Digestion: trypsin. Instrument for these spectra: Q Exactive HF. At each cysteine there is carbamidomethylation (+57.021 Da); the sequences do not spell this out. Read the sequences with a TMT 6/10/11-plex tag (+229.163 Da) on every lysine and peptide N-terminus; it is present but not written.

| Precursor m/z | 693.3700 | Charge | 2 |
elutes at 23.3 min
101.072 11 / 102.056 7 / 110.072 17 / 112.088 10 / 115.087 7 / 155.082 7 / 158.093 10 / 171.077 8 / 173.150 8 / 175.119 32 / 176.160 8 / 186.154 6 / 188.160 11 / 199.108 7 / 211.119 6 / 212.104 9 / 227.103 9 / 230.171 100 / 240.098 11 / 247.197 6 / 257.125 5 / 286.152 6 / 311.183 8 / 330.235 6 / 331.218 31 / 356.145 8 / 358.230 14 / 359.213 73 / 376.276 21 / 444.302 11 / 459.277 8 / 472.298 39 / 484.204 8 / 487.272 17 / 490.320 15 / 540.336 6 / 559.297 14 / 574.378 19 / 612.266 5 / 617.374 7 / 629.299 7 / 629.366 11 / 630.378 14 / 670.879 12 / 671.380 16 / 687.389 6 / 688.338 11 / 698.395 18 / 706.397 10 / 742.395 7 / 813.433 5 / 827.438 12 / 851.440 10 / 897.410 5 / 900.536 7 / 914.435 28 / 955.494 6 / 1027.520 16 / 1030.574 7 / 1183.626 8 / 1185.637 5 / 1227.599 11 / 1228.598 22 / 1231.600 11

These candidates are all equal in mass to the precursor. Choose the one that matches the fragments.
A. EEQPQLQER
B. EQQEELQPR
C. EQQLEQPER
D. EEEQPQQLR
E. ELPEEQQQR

Answer: E

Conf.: secure, 99%
Annotated peaks: 175.119 is y(1)+ | 559.297 is y(4)+ | 688.338 is y(5)+ | 914.435 is y(7)+ | 1027.520 is y(8)+ | 359.213 is b(1)+ | 472.298 is b(2)+ | 698.395 is b(4)+ | 827.438 is b(5)+ | 955.494 is b(6)+ | 158.093 is y(1)-NH3+ | 286.152 is y(2)-NH3+ | 897.410 is y(7)-NH3+ | 331.218 is a(1)+ | 444.302 is a(2)+ | 356.145 is internal PEE | 484.204 is internal PEEQ | 612.266 is internal PEEQQ | 101.072 is Q immonium | 102.056 is E immonium | 112.088 is R-NH3 immonium | 230.171 is tag ion